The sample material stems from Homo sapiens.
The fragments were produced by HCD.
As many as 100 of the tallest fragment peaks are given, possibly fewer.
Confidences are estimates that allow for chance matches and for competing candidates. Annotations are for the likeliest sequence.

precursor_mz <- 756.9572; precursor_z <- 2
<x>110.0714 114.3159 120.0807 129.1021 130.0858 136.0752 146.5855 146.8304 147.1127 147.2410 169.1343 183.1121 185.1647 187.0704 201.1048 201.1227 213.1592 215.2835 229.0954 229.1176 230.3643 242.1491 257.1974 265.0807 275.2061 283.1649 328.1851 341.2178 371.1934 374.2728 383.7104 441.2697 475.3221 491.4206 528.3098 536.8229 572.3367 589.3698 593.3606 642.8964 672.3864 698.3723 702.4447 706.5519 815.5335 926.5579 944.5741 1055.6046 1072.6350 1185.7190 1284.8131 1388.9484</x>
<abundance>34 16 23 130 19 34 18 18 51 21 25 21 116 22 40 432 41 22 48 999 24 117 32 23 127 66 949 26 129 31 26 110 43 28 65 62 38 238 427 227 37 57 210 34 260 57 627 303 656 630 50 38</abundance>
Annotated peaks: 147.1127 is y1 +K | 275.2061 is y2 +K | 374.2728 is y3 +V | 475.3221 is y4 +T | 589.3698 is y5 +N | 702.4447 is y6 +I | 815.5335 is y7 +L | 944.5741 is y8 +E | 1072.6350 is y9 +Q | 536.8229 is y9++ | 1185.7190 is y10 +I | 593.3606 is y10++ | 642.8964 is y11++ +V | 229.1176 is b2 +DL | 328.1851 is b3 +V | 441.2697 is b4 +I | 698.3723 is b6 +QE | 129.1021 is y1-H2O | 130.0858 is y1-NH3 | 257.1974 is y2-H2O | 572.3367 is y5-NH3 | 926.5579 is y8-H2O | 1055.6046 is y9-NH3 | 528.3098 is y9-NH3++ | 201.1227 is a2 | 185.1647 is internal LV-CO | 213.1592 is internal LV | 242.1491 is internal IQ | 341.2178 is internal VIQ | 371.1934 is internal IQE
Likeliest peptide: DLVIQELINTVKK
Confidence in the match: highly likely, 90%
Modified residues: none; Molecular formula: C68H121N17O21; Monoisotopic mass: 1511.8923 Da; Mass error: +5.0 ppm; Cleavages seen: 11 of 12; Protein match: Dynamin-3 (DNM3, Q9UQ16); Location: 429-441; Taxon: Homo sapiens; Observed mass: 1511.900 Da; Stretches of unproven order: D1-L2